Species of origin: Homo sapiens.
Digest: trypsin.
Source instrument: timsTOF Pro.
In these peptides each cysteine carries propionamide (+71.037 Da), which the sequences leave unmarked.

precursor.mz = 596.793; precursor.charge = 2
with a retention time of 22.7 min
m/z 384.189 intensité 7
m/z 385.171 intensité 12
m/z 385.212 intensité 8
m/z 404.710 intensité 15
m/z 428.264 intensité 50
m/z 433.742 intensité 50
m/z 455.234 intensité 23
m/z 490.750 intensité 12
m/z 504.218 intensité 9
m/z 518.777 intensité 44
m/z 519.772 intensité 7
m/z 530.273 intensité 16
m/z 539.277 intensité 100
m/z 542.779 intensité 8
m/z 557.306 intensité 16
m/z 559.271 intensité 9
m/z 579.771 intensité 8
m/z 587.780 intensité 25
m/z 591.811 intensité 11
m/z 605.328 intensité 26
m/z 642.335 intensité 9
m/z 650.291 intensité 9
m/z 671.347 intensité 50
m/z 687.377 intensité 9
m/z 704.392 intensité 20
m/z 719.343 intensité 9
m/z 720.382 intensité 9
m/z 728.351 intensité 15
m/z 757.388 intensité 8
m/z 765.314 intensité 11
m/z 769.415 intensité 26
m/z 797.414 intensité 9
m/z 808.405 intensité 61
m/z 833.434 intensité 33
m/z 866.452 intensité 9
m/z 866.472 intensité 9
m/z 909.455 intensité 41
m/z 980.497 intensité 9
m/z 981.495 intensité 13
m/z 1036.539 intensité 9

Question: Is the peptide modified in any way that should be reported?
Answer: Nope.

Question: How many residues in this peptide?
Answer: The peptide is 11 residues long.

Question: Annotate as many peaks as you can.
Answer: 385.171 is b4 | 404.710 is y7++ | 428.264 is y4 | 455.234 is y8++ | 490.750 is y9++ | 504.218 is b5-H2O | 530.273 is y10-H2O++ | 539.277 is y10++ | 557.306 is y5 | 587.780 is precursor-H2O++ | 650.291 is internal-PATHNE | 671.347 is y6 | 765.314 is b7 | 808.405 is y7 | 909.455 is y8 | 980.497 is y9

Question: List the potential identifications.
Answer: DPATHNEPGVR
Est. probability: 99%